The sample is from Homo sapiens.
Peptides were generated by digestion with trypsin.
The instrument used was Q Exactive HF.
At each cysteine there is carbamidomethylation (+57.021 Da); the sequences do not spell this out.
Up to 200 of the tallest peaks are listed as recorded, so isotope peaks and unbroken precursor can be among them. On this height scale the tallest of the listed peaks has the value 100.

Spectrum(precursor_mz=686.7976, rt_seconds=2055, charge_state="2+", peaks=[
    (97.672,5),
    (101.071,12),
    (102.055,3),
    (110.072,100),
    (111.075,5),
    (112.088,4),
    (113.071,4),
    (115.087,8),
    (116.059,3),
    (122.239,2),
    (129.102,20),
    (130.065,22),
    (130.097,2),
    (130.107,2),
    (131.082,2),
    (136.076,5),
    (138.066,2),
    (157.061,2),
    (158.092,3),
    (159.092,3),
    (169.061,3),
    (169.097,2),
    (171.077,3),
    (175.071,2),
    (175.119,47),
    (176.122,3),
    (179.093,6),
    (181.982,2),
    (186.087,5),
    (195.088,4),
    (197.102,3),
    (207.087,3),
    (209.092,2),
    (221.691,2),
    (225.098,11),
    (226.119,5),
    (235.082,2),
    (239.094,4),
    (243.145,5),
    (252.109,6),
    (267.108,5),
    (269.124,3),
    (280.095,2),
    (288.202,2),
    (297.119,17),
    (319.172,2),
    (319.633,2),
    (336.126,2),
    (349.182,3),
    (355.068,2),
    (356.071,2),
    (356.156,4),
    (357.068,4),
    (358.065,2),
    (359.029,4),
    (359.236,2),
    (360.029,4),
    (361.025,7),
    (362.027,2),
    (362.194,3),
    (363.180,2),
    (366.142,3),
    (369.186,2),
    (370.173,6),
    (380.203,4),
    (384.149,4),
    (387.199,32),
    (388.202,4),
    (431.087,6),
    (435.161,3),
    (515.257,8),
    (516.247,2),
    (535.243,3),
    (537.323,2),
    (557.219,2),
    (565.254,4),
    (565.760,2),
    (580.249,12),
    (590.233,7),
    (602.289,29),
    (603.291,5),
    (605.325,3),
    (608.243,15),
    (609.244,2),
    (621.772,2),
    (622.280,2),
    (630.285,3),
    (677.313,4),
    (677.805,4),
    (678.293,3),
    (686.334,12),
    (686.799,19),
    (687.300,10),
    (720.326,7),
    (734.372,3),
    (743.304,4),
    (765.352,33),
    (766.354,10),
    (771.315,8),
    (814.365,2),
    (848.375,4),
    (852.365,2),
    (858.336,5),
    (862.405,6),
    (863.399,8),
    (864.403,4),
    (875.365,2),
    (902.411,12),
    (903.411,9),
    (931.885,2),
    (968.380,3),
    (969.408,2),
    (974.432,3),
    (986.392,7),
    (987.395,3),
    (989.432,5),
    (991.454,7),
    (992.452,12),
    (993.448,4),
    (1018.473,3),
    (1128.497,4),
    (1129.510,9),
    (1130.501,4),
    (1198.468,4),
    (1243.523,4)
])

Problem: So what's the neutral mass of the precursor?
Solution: The neutral mass is 1371.581 Da, from (m/z − 1.00728) × 2.

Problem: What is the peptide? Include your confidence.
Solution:
* [Gln->pyro-Glu]-QGQSSHYSQPDR (confidence 99%)

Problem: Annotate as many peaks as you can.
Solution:
101.07 → immonium Q
110.07 → immonium H
111.08 → immonium H iso1
112.09 → immonium R-17
136.08 → immonium Y
157.06 → internal SS-18
158.09 → y1-17
169.06 → b2
175.07 → internal SS
175.12 → y1
176.12 → y1 iso1
186.09 → internal GQ
197.10 → internal SH-28
207.09 → internal SH-18
225.10 → internal SH
226.12 → internal QP
269.12 → a3
280.10 → b3-17
297.12 → b3
356.16 → a4
366.14 → b4-18
369.19 → y3-18
370.17 → y3-17
384.15 → b4
387.20 → y3
388.20 → y3 iso1
515.26 → y4
580.25 → a6
590.23 → b6-18
602.29 → y5
603.29 → y5 iso1
608.24 → b6
609.24 → b6 iso1
622.28 → y11-18(2+)
686.80 → parent(2+)
687.30 → parent(2+) iso1
765.35 → y6
766.35 → y6 iso1
858.34 → b8
902.41 → y7
903.41 → y7 iso1
968.38 → b9-18
986.39 → b9
987.40 → b9 iso1
1198.47 → b11

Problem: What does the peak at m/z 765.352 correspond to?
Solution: m/z 765.352 = y6; the last 6 residues (YSQPDR), charge 1+.

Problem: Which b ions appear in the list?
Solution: b2, b3, b4, b6, b8, b9 and b11.

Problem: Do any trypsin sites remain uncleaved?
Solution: No.